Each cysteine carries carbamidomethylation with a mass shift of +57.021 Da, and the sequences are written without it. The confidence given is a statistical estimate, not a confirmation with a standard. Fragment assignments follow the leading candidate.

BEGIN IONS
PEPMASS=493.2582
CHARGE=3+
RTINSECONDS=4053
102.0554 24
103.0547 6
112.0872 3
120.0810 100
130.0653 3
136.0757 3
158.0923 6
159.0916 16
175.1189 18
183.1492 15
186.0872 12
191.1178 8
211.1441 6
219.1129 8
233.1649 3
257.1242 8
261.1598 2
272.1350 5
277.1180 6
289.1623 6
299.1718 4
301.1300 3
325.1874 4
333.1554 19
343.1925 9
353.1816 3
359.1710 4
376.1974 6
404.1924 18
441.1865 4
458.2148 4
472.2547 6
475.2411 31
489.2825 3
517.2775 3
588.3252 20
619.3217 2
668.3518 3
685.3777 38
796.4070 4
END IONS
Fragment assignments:
y1 +R	175.1189
y2 +N	289.1623
y3 +W	475.2411
y4 +L	588.3252
y5 +P	685.3777
y5(2+)	343.1925
b2 +FA	219.1129
b3 +N	333.1554
b4 +A	404.1924
b5 +I	517.2775
y1-NH3	158.0923
y2-NH3	272.1350
y3-NH3	458.2148
y5-NH3	668.3518
y6-H2O	796.4070
a2	191.1178
a4	376.1974
a5	489.2825
internal PL-CO	183.1492
internal AN	186.0872
internal PL	211.1441
internal IF-CO	233.1649
internal ANA	257.1242
internal IF	261.1598
internal FE	277.1180
internal NAI	299.1718
internal WN	301.1300
imm. E	102.0554
imm. R-NH3	112.0872
imm. F	120.0810
imm. W	159.0916
ID: FANAIFEPLWNR (confidence 99%)
Calculated mass: 1476.7514 Da; Explained intensity: 93%; Backbone bonds with an ion: 9 of 11; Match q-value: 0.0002; Protein: Glucose-6-phosphate 1-dehydrogenase (zwf, P29686); Taxon: Synechococcus elongatus; Residues the ladder does not order: F1-A2, F6-E7

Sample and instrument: The biological source of the sample is Synechococcus elongatus PCC 7942 = FACHB-805. Isolated thylakoid membranes digested in-solution with trypsin (Rapigest, ammonium bicarbonate), C18 StageTip desalting; nanoLC-MS/MS on a Q Exactive in data-dependent top-10 mode; label-free quantification in Progenesis QI. Sample details: strain: PCC 7942; material: isolated thylakoid membranes; genotype: wild type; medium: BG11; treatment: growth light (40 µmol photons m-2 s-1); time: 14 days. Protease used: trypsin. The instrument used was Q Exactive.